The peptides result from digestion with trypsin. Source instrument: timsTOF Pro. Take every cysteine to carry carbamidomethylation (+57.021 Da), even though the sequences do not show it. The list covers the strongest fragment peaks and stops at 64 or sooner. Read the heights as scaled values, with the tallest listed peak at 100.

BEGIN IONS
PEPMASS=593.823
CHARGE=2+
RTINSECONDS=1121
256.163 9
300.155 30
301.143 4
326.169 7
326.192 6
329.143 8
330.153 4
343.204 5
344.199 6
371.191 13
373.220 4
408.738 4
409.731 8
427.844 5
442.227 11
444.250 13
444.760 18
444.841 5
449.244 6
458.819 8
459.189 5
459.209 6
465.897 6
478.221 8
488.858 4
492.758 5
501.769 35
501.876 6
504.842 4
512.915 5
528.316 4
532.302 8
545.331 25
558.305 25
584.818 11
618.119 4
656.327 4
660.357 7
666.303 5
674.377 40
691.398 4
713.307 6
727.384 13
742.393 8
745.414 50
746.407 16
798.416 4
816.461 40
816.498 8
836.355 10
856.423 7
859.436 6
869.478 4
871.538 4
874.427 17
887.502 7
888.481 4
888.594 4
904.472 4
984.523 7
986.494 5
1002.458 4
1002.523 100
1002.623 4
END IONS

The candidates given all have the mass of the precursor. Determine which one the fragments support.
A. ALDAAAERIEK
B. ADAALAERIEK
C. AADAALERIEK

A, that is, ALDAAAERIEK.

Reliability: 0.99
Fragment matches: b3 = 300.155, DAAA internal = 329.143, b4 = 371.191, y6²⁺ = 373.220, y7²⁺ = 408.738, b5 = 442.227, y8²⁺ = 444.250, y9-H2O²⁺ = 492.758, y9²⁺ = 501.769, y4-NH3 = 528.316, y4 = 545.331, y10²⁺ = 558.305, prec-H2O²⁺ = 584.818, y5 = 674.377, y6 = 745.414, b8 = 798.416, y7 = 816.461, y8-H2O = 869.478, y8 = 887.502, y9-H2O = 984.523, y9 = 1002.523